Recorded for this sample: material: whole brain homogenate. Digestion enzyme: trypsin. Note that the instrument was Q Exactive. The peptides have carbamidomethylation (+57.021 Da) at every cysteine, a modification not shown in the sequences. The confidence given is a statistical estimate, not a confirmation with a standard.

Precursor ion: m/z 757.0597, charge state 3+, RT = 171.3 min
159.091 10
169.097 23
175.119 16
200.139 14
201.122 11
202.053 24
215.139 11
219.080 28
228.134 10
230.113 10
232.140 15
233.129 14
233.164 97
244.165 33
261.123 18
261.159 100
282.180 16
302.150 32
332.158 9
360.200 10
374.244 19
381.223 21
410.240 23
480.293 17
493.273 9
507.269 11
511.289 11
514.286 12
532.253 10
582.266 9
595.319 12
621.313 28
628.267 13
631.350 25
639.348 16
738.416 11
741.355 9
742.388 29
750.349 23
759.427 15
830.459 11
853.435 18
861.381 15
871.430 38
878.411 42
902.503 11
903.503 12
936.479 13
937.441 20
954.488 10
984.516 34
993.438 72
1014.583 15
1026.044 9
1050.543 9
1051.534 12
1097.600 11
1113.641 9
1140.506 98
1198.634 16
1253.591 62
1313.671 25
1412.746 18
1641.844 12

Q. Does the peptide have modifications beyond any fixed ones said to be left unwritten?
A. Yes, namely oxidation on M2.

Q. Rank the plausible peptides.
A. {"AM[Oxidation]PALQTQVDTLLEFDVHPK": 0.99}

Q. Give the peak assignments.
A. 219.080 = b2 | 244.165 = y2 | 282.180 = PAL internal | 381.223 = y3 | 410.240 = PALQ internal | 480.293 = y4 | 511.289 = PALQT internal | 595.319 = y5 | 639.348 = PALQTQ internal | 742.388 = y6 | 871.430 = y7 | 984.516 = y8 | 1026.044 = y18²⁺ | 1097.600 = y9 | 1313.671 = y11 | 1412.746 = y12 | 1641.844 = y14

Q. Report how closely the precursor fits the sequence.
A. Compared with the calculated m/z (757.0559), the error amounts to +5.0 ppm.

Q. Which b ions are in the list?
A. b2.

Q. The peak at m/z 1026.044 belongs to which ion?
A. m/z 1026.044 is y18²⁺: the last 18 residues (PALQTQVDTLLEFDVHPK), charge 2+.

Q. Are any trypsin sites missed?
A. Zero missed sites.